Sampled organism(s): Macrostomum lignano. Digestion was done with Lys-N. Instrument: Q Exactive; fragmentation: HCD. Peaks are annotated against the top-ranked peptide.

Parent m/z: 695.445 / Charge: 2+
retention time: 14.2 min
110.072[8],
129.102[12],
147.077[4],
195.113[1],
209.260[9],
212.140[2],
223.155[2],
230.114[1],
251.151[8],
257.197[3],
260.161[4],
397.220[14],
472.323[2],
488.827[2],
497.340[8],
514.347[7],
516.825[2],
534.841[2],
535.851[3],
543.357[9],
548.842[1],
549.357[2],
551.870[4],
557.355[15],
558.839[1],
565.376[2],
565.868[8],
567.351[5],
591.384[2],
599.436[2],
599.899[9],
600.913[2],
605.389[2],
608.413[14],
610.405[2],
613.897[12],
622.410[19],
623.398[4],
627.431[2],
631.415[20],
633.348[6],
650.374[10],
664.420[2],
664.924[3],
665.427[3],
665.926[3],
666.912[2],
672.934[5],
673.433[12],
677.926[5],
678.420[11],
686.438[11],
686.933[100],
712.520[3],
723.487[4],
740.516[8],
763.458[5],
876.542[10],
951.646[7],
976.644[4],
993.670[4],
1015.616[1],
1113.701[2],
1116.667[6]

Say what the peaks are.
686.933 is p-NH3 2+, 622.410 is b10 2+, 557.355 is b9-NH3 2+, 397.220 is y3, 613.897 is b10-NH3 2+, 686.438 is p-H2O 2+, 650.374 is y5, 876.542 is y7, 565.868 is b9 2+, 251.151 is internal HL, 497.340 is b8 2+, 740.516 is b6, 110.072 is immonium H, 514.347 is b4, 633.348 is y5-NH3, 1116.667 is y9-NH3, 763.458 is y6, 567.351 is y9 2+, 260.161 is y2, 976.644 is b8-NH3, 993.670 is b8, 723.487 is b6-NH3, 147.077 is y1, 257.197 is b2, 712.520 is a6, 516.825 is y8 2+, 223.155 is internal HL-CO, 1113.701 is b9-NH3, 488.827 is b8-NH3 2+, 610.405 is b5-NH3, 627.431 is b5, 599.436 is a5, 1015.616 is y8-NH3, 558.839 is y9-NH3 2+

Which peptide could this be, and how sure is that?
KKTRIIPRHLQ
Estimated confidence: 99%

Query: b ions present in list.
b2, b4, b5, b6, b8, b9 and b10.

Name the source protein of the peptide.
Histone H2A (BOX15_Mlig008896g1, A0A267E4M0), residues 127 to 137; the same sequence is also encoded elsewhere (other genes: 8).